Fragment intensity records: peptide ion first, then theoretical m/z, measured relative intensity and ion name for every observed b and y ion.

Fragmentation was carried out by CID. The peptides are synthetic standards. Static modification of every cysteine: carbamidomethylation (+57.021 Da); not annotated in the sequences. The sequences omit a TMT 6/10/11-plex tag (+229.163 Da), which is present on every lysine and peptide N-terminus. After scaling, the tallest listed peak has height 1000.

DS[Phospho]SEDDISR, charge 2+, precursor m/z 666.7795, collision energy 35
mass=375.235 | h=1000 | id=y3
mass=490.262 | h=890 | id=y4
mass=821.364 | h=860 | id=y7
mass=958.324 | h=670 | id=b6
mass=345.197 | h=530 | id=b1
mass=605.289 | h=460 | id=y5
mass=843.297 | h=430 | id=b5
mass=988.362 | h=330 | id=y8
mass=512.195 | h=200 | id=b2
mass=728.270 | h=140 | id=b4
mass=1071.408 | h=120 | id=b7
mass=262.151 | h=100 | id=y2
mass=734.332 | h=100 | id=y6
mass=1158.440 | h=60 | id=b8
mass=303.148 | h=50 | id=y5(2+)
mass=599.228 | h=50 | id=b3
mass=494.685 | h=40 | id=y8(2+)
mass=367.669 | h=20 | id=y6(2+)
mass=411.185 | h=20 | id=y7(2+)

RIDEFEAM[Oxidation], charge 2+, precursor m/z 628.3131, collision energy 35
mass=510.272 | h=1000 | id=b6(2+)
mass=545.790 | h=1000 | id=b7(2+)
mass=1019.536 | h=167 | id=b6
mass=1090.573 | h=167 | id=b7
mass=372.216 | h=83 | id=b4(2+)
mass=445.750 | h=83 | id=b5(2+)
mass=743.425 | h=83 | id=b4

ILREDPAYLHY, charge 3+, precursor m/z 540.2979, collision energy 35
mass=428.758 | h=1000 | id=b5(2+)
mass=650.877 | h=670 | id=b9(2+)
mass=763.377 | h=230 | id=y6
mass=594.335 | h=80 | id=b8(2+)
mass=595.287 | h=70 | id=y4
mass=319.140 | h=50 | id=y2
mass=512.803 | h=30 | id=b7(2+)
mass=582.278 | h=30 | id=y9(2+)
mass=719.406 | h=30 | id=b10(2+)
mass=432.224 | h=20 | id=y3
mass=504.227 | h=10 | id=y8(2+)

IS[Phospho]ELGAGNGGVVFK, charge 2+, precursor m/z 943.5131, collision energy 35
mass=1134.647 | h=1000 | id=y10
mass=376.276 | h=960 | id=y1
mass=880.438 | h=900 | id=b6
mass=1006.588 | h=710 | id=y8
mass=1247.731 | h=650 | id=y11
mass=835.524 | h=640 | id=y6
mass=523.344 | h=590 | id=y2
mass=752.379 | h=520 | id=b4
mass=622.413 | h=490 | id=y3
mass=809.401 | h=490 | id=b5
mass=1077.625 | h=450 | id=y9
mass=1376.774 | h=370 | id=y12
mass=343.254 | h=280 | id=b1
mass=778.502 | h=280 | id=y5
mass=1264.614 | h=260 | id=b11
mass=1510.750 | h=250 | id=b13
mass=1363.682 | h=240 | id=b12
mass=639.295 | h=230 | id=b3
mass=1051.502 | h=230 | id=b8
mass=721.481 | h=180 | id=y4
mass=949.567 | h=170 | id=y7
mass=772.390 | h=150 | id=y13(2+)
mass=1108.524 | h=140 | id=b9
mass=1543.772 | h=110 | id=y13
mass=510.253 | h=90 | id=b2
mass=1165.545 | h=80 | id=b10
mass=475.287 | h=70 | id=y7(2+)
mass=624.369 | h=70 | id=y11(2+)
mass=567.827 | h=60 | id=y10(2+)
mass=503.798 | h=50 | id=y8(2+)
mass=539.316 | h=40 | id=y9(2+)
mass=688.890 | h=40 | id=y12(2+)

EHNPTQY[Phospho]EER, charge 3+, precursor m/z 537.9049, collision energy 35
mass=501.700 | h=1000 | id=y7(2+)
mass=610.315 | h=700 | id=b3
mass=496.272 | h=580 | id=b2
mass=305.661 | h=510 | id=b3(2+)
mass=654.777 | h=280 | id=b8(2+)
mass=304.162 | h=270 | id=y2
mass=404.711 | h=230 | id=b5(2+)
mass=676.234 | h=200 | id=y4
mass=804.292 | h=170 | id=y5
mass=719.298 | h=150 | id=b9(2+)
mass=1002.393 | h=140 | id=y7
mass=558.721 | h=130 | id=y8(2+)
mass=590.255 | h=120 | id=b7(2+)
mass=175.119 | h=110 | id=y1
mass=354.187 | h=110 | id=b4(2+)
mass=433.204 | h=80 | id=y3
mass=453.174 | h=80 | id=y6(2+)
mass=468.740 | h=80 | id=b6(2+)
mass=359.213 | h=70 | id=b1
mass=905.340 | h=70 | id=y6
mass=248.639 | h=50 | id=b2(2+)
mass=402.650 | h=40 | id=y5(2+)
mass=627.251 | h=30 | id=y9(2+)
mass=808.415 | h=30 | id=b5
mass=338.621 | h=10 | id=y4(2+)
mass=707.367 | h=10 | id=b4

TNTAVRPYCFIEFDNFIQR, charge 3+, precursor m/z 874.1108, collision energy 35
mass=972.480 | h=1000 | id=b14(2+)
mass=677.373 | h=640 | id=y5
mass=1029.501 | h=260 | id=b15(2+)
mass=939.468 | h=160 | id=y7
mass=1223.607 | h=150 | id=b18(2+)
mass=1145.557 | h=130 | id=y18(2+)
mass=1068.511 | h=110 | id=y8
mass=716.414 | h=100 | id=b5
mass=720.369 | h=100 | id=b10(2+)
mass=776.911 | h=100 | id=b11(2+)
mass=1088.536 | h=100 | id=y17(2+)
mass=1103.035 | h=100 | id=b16(2+)
mass=1159.578 | h=100 | id=b17(2+)
mass=617.346 | h=80 | id=b4
mass=436.761 | h=70 | id=b6(2+)
mass=1181.595 | h=70 | id=y9
mass=646.835 | h=60 | id=b9(2+)
mass=792.400 | h=60 | id=y6
mass=1748.810 | h=60 | id=y13
mass=546.308 | h=50 | id=b3
mass=914.966 | h=50 | id=b13(2+)
mass=563.330 | h=40 | id=y4
mass=1328.663 | h=40 | id=y10
mass=744.851 | h=30 | id=y11(2+)
mass=826.382 | h=30 | id=y12(2+)
mass=952.959 | h=30 | id=y14(2+)
mass=303.178 | h=20 | id=y2
mass=331.218 | h=20 | id=b1
mass=416.262 | h=20 | id=y3
mass=445.261 | h=20 | id=b2
mass=470.238 | h=20 | id=y7(2+)
mass=566.819 | h=20 | id=b8(2+)
mass=1038.012 | h=20 | id=y16(2+)
mass=1132.631 | h=20 | id=b8
mass=1488.694 | h=20 | id=y11
mass=485.288 | h=10 | id=b7(2+)
mass=591.301 | h=10 | id=y9(2+)
mass=664.835 | h=10 | id=y10(2+)
mass=1292.662 | h=10 | id=b9
mass=1552.814 | h=10 | id=b11

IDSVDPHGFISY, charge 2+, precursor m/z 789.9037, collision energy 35
mass=759.409 | h=1000 | id=b5
mass=820.399 | h=610 | id=y7
mass=655.851 | h=190 | id=b10(2+)
mass=599.309 | h=150 | id=b9(2+)
mass=699.367 | h=120 | id=b11(2+)
mass=525.775 | h=70 | id=b8(2+)
mass=993.520 | h=40 | id=b7
mass=458.281 | h=30 | id=b2
mass=497.264 | h=20 | id=b7(2+)
mass=1121.526 | h=20 | id=y10
mass=644.382 | h=10 | id=b4
mass=1050.542 | h=10 | id=b8

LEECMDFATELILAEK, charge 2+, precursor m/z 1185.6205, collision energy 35
mass=1007.438 | h=1000 | id=b6
mass=1363.803 | h=520 | id=y10
mass=689.440 | h=300 | id=y4
mass=1225.543 | h=250 | id=b8
mass=1681.802 | h=250 | id=b12
mass=576.355 | h=240 | id=y3
mass=1154.506 | h=240 | id=b7
mass=1568.717 | h=240 | id=b11
mass=1145.698 | h=220 | id=y8
mass=1455.633 | h=210 | id=b10
mass=915.608 | h=200 | id=y6
mass=1216.735 | h=180 | id=y9
mass=802.524 | h=160 | id=y5
mass=601.339 | h=150 | id=b3
mass=761.370 | h=150 | id=b4
mass=505.318 | h=140 | id=y2
mass=376.276 | h=130 | id=y1
mass=1794.885 | h=130 | id=b13
mass=472.297 | h=120 | id=b2
mass=1044.650 | h=120 | id=y7
mass=1478.830 | h=120 | id=y11
mass=892.411 | h=110 | id=b5
mass=1326.591 | h=90 | id=b9
mass=1769.901 | h=90 | id=y13
mass=1609.871 | h=70 | id=y12
mass=1865.923 | h=70 | id=b14
mass=1994.965 | h=70 | id=b15
mass=1898.944 | h=50 | id=y14
mass=573.353 | h=40 | id=y8(2+)
mass=343.254 | h=30 | id=b1

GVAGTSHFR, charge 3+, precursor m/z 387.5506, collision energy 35
mass=459.246 | h=1000 | id=y3
mass=322.187 | h=720 | id=y2
mass=230.127 | h=700 | id=y3(2+)
mass=546.278 | h=640 | id=y4
mass=514.319 | h=600 | id=b4
mass=273.643 | h=490 | id=y4(2+)
mass=457.297 | h=470 | id=b3
mass=175.119 | h=410 | id=y1
mass=324.167 | h=330 | id=y5(2+)
mass=352.677 | h=310 | id=y6(2+)
mass=615.366 | h=240 | id=b5
mass=420.232 | h=200 | id=b7(2+)
mass=287.192 | h=180 | id=b1
mass=702.398 | h=160 | id=b6
mass=493.766 | h=140 | id=b8(2+)
mass=704.347 | h=90 | id=y6
mass=437.730 | h=60 | id=y8(2+)
mass=647.326 | h=60 | id=y5
mass=775.385 | h=20 | id=y7
mass=161.597 | h=10 | id=y2(2+)

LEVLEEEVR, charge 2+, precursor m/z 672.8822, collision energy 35
mass=1071.577 | h=1000 | id=b7
mass=274.187 | h=510 | id=y2
mass=813.492 | h=510 | id=b5
mass=942.535 | h=420 | id=b6
mass=1002.510 | h=370 | id=y8
mass=532.273 | h=320 | id=y4
mass=472.297 | h=290 | id=b2
mass=873.468 | h=270 | id=y7
mass=571.365 | h=240 | id=b3
mass=684.449 | h=230 | id=b4
mass=343.254 | h=220 | id=b1
mass=1170.646 | h=180 | id=b8
mass=774.399 | h=160 | id=y6
mass=403.230 | h=120 | id=y3
mass=661.315 | h=60 | id=y5

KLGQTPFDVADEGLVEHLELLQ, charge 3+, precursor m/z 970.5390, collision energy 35
mass=673.398 | h=1000 | id=b8(2+)
mass=815.964 | h=791 | id=b11(2+)
mass=1325.728 | h=583 | id=b20(2+)
mass=1079.593 | h=542 | id=b16(2+)
mass=1382.270 | h=500 | id=b21(2+)
mass=908.996 | h=417 | id=b13(2+)
mass=1269.186 | h=417 | id=b19(2+)
mass=1015.072 | h=333 | id=b15(2+)
mass=880.485 | h=292 | id=b12(2+)
mass=722.932 | h=208 | id=b9(2+)
mass=758.450 | h=167 | id=b10(2+)
mass=840.428 | h=167 | id=y15(2+)
mass=885.592 | h=167 | id=b4
mass=1148.123 | h=167 | id=b17(2+)
mass=493.824 | h=125 | id=b5(2+)
mass=1204.665 | h=125 | id=b18(2+)
mass=881.473 | h=83 | id=y7
mass=986.640 | h=83 | id=b5
mass=1150.647 | h=83 | id=y10
mass=1279.689 | h=83 | id=y11
mass=1564.822 | h=83 | id=y14
mass=443.300 | h=42 | id=b4(2+)
mass=615.371 | h=42 | id=y5
mass=752.430 | h=42 | id=y6
mass=1345.788 | h=42 | id=b8
mass=1394.716 | h=42 | id=y12
mass=1465.753 | h=42 | id=y13